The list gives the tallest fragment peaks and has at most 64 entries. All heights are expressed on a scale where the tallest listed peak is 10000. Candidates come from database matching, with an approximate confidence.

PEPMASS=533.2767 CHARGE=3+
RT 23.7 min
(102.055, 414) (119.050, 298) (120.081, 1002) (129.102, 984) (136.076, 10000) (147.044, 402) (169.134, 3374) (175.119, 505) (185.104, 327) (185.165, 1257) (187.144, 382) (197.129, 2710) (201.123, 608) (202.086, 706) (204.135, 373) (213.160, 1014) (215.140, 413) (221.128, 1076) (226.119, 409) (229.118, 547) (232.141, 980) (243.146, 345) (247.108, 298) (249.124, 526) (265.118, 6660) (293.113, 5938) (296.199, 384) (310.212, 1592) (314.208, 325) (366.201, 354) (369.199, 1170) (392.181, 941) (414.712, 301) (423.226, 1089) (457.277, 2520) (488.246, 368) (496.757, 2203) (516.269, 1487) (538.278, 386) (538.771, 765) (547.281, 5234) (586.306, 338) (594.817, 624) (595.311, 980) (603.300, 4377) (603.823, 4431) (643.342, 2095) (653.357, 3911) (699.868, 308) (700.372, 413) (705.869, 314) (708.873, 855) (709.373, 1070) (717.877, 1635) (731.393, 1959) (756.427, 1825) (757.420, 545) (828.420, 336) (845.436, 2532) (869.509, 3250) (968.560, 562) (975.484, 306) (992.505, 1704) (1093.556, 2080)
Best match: YEVLTFNKSFHGR, high, 99%
Chemical formula: C74H108N20O20 | Theoretical neutral mass: 1596.8049 Da | Precursor mass error: +2.1 ppm | Share of listed intensity explained: 78% | Cleavages seen: 12 of 12 | Protein match: Acetylornithine and succinylornithine aminotransferase (Amuc_0872, B2UQH0) | Protein positions: 131-143 | Taxon: Akkermansia muciniphila | Stretches of unproven order: none
Annotation: 102.055 is imm. E; 120.081 is imm. F; 136.076 is imm. Y; 175.119 is y1; 185.104 is y3²⁺; 185.165 is int VL-CO; 187.144 is int LT-CO; 197.129 is int LT-H2O; 201.123 is int EV-CO; 213.160 is int VL; 215.140 is int LT; 221.128 is int TF-CO; 229.118 is int EV; 232.141 is y2; 243.146 is int NK; 249.124 is int TF; 265.118 is a2; 293.113 is b2; 296.199 is int VLT-H2O; 314.208 is int VLT; 366.201 is y6²⁺; 369.199 is y3; 392.181 is b3; 414.712 is y7-NH3²⁺; 423.226 is y7²⁺; 488.246 is y8-NH3²⁺; 496.757 is y8²⁺; 516.269 is y4; 538.278 is y9-H2O²⁺; 538.771 is y9-NH3²⁺; 547.281 is y9²⁺; 594.817 is y10-H2O²⁺; 595.311 is y10-NH3²⁺; 603.300 is y5; 603.823 is y10²⁺; 653.357 is y11²⁺; 708.873 is y12-H2O²⁺; 709.373 is y12-H2O²⁺+i; 717.877 is y12²⁺; 731.393 is y6; 845.436 is y7; 975.484 is y8-NH3; 992.505 is y8; 1093.556 is y9

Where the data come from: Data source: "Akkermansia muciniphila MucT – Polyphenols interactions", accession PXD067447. The biological material was derived from Akkermansia muciniphila ATCC BAA-835. Conditions of this sample: strain: MucT (ATCC BAA-835); material: cells; medium: basal medium; treatment: vehicle control; time: 21 h. The enzyme used for digestion was trypsin. Fragmentation: HCD; instrument: Orbitrap Exploris 480.